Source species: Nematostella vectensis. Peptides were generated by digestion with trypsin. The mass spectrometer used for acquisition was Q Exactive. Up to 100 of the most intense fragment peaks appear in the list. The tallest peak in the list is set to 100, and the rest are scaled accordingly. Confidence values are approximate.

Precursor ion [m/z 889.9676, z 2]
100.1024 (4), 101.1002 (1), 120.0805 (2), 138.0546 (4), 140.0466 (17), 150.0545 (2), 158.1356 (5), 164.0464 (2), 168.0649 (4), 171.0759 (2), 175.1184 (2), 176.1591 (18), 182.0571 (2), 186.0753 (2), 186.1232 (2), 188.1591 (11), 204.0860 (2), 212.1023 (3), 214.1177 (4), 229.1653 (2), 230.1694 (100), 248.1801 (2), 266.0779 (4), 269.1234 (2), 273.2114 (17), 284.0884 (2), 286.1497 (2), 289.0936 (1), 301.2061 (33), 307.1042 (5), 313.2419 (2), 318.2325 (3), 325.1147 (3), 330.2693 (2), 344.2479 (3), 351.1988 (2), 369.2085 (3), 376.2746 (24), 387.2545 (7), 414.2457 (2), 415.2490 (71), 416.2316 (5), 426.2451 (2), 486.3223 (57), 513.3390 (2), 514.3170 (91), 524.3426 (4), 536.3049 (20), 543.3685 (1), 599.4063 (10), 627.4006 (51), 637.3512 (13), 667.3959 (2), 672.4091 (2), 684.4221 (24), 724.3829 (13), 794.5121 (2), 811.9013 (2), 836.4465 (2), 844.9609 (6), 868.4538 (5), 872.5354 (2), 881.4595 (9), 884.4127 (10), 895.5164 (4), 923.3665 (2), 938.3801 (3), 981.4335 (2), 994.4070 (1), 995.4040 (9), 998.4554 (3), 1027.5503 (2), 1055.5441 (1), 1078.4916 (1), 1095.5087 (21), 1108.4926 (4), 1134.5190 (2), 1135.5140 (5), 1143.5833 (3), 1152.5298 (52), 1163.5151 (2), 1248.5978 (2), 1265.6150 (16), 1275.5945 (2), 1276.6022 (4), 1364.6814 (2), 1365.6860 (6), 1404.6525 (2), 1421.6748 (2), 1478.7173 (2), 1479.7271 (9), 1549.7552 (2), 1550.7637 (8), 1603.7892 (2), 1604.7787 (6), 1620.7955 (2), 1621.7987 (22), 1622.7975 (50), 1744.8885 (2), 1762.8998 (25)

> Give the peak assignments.
y1 +K[+229.1629] (376.2746) | y2 +C[+57.0215] (536.3049) | y3 +T (637.3512) | y4 +S (724.3829) | y5 +C[+57.0215] (884.4127) | y6 +N (998.4554) | y7 +P (1095.5087) | y8 +G (1152.5298) | y9 +I (1265.6150) | y10 +V (1364.6814) | y11 +N (1478.7173) | b1 +[+229.1629]-A (301.2061) | b2 +N (415.2490) | b3 +V (514.3170) | b4 +I (627.4006) | b5 +G (684.4221) | b7 +PN (895.5164) | b8 +C[+57.0215] (1055.5441) | y6-NH3 (981.4335) | y7-NH3 (1078.4916) | y8-H2O (1134.5190) | y9-NH3 (1248.5978) | b5-NH3 (667.3959) | a1 (273.2114) | a2 (387.2545) | a3 (486.3223) | a4 (599.4063) | a8 (1027.5503) | prec-NH3++ (881.4595) | internal-NV-CO (186.1232) | internal-PN (212.1023) | internal-NV (214.1177) | internal-GPN (269.1234) | whole tag (230.1694)

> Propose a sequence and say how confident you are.
[+229.1629]-ANVIGPNC[+57.0215]STC[+57.0215]K[+229.1629]
Chance of being right: 0.99